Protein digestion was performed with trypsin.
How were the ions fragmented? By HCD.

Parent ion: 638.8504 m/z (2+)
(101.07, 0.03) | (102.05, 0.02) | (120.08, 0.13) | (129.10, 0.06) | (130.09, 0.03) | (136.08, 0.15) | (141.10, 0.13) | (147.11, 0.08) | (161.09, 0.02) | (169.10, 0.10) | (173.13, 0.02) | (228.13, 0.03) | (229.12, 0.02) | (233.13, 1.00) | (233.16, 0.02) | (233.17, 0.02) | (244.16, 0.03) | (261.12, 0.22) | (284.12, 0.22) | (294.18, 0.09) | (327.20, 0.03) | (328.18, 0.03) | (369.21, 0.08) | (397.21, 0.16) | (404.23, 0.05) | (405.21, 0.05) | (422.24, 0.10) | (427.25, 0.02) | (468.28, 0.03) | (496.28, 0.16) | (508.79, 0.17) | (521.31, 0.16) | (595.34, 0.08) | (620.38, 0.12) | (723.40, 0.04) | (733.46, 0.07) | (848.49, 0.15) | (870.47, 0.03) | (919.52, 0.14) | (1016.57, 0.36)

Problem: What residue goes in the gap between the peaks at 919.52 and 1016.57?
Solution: It works out to 97.05, which fits proline (P) (residue mass 97.05).

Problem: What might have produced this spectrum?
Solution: PYPADIVVQFK (prob. 99%)

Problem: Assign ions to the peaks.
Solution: immonium Q = 101.07, immonium F = 120.08, y1-H2O = 129.10, y1-NH3 = 130.09, immonium Y = 136.08, int(PA-CO) = 141.10, y1 = 147.11, int(PA) = 169.10, int(VQ) = 228.13, int(DI) = 229.12, a2 = 233.13, b2 = 261.12, int(PAD) = 284.12, y2 = 294.18, int(VVQ) = 327.20, int(DIV) = 328.18, int(PADI) = 397.21, y3-H2O = 404.23, y3-NH3 = 405.21, y3 = 422.24, int(DIVV) = 427.25, int(PADIV) = 496.28, y9++ = 508.79, y4 = 521.31, int(PADIVV) = 595.34, y5 = 620.38, y6 = 733.46, y7 = 848.49, y8 = 919.52, y9 = 1016.57

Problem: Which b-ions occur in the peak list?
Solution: b2.

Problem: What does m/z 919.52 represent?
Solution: The annotation at m/z 919.52 is y8, which stands for the last 8 residues (ADIVVQFK), charge 1+.

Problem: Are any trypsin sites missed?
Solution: No, none.